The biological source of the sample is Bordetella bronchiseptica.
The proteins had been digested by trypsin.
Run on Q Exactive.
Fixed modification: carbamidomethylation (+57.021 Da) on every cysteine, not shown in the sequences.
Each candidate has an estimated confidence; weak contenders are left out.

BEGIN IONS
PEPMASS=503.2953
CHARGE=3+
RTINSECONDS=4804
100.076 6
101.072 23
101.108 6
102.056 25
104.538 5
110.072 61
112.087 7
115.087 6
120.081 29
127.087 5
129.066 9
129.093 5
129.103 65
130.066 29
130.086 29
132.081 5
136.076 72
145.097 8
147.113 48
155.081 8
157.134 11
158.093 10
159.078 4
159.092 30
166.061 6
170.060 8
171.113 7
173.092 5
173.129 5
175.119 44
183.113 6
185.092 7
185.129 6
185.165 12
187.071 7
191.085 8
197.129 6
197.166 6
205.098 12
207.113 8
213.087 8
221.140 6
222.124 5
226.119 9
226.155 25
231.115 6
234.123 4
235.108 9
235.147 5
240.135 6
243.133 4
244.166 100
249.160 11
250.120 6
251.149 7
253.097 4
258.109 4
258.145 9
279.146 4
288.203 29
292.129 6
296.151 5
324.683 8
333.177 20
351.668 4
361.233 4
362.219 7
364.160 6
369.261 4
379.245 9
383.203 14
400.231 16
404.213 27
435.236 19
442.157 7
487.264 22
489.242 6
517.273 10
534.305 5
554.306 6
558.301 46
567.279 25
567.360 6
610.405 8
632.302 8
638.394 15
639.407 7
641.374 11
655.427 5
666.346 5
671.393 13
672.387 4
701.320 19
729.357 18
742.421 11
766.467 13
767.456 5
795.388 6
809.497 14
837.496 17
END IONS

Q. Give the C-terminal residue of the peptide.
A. Arginine, i.e. R.

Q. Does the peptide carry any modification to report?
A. None to report.

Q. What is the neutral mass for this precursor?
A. (m/z − 1.00728) × 3 = 1506.864 Da.

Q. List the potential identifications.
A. VIRPTAQALASPQR
Est. probability: 99%

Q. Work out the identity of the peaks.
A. 558.301 is y5; 175.119 is y1; 101.072 is Q immonium; 487.264 is y4; 837.496 is b8; 400.231 is y3; 638.394 is b6; 383.203 is y3-NH3; 809.497 is a8; 671.393 is y6; 766.467 is b7; 185.165 is a2; 742.421 is y7; 158.093 is y1-NH3; 610.405 is a6; 112.087 is R-NH3 immonium; 567.360 is b5; 369.261 is b3
Probably co-isolated: KIHWM[+15.9949]EVYAGEK [z=3] - 147.113 is y1; 333.177 is y3; 379.245 is b3; 404.213 is y4; 567.279 is y5; 666.346 is y6; 795.388 is y7